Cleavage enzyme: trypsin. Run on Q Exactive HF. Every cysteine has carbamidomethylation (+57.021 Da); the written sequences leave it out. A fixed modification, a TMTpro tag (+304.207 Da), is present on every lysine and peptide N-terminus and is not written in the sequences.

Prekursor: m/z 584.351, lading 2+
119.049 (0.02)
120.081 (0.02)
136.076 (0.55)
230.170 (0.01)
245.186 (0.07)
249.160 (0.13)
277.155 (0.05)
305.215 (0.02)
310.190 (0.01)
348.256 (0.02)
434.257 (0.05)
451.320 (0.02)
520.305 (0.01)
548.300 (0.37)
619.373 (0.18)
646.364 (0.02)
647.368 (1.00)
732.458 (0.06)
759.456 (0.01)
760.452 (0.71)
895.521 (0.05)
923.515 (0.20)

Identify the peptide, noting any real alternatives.
ENVIYIL
Probability: 0.95

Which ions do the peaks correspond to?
{"Imm-Y": 136.076, "y2": 245.186, "int. IY-CO": 249.160, "int. IY": 277.155, "cleaved tag": 305.215, "b1": 434.257, "a2": 520.305, "b2": 548.300, "a3": 619.373, "b3": 647.368, "a4": 732.458, "b4": 760.452, "a5": 895.521, "b5": 923.515}

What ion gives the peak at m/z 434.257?
The annotation at m/z 434.257 is b1, which stands for the first residue (E), charge 1+.

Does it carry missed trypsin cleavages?
No.

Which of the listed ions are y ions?
y2.

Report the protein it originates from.
PHD finger protein 24 (Phf24, A0A8I6GMB9), residues 379 to 385.